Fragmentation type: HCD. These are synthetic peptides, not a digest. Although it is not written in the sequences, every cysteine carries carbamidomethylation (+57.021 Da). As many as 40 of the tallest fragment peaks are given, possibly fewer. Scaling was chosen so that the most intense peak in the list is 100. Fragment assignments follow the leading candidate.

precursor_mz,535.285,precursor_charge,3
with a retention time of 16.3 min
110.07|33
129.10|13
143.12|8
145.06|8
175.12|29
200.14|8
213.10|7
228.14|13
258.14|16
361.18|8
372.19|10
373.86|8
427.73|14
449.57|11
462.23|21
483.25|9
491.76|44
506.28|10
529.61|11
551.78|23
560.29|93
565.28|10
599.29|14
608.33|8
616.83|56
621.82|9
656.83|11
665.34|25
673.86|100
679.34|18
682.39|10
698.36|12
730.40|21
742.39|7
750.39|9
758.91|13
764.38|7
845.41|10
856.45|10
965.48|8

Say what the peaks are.
y(1): 175.12
y(3): 361.18
y(4): 462.23
y(5): 599.29
y(6): 698.36
y(7)(2+): 427.73
y(8)(2+): 491.76
y(9)(2+): 560.29
y(10)(2+): 616.83
y(11)(2+): 673.86
y(11)(3+): 449.57
y(12)(2+): 730.40
y(13)(2+): 758.91
y(13)(3+): 506.28
b(2): 145.06
b(3): 258.14
b(4): 372.19
b(7): 750.39
y(8)-17(2+): 483.25
y(9)-17(2+): 551.78
y(10)-17(2+): 608.33
y(11)-17(2+): 665.34
p-17(3+): 529.61
int(LN-28): 200.14
int(LN): 228.14
imm(H): 110.07

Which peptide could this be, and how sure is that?
1) SGLNLHQRVHTGER | very strong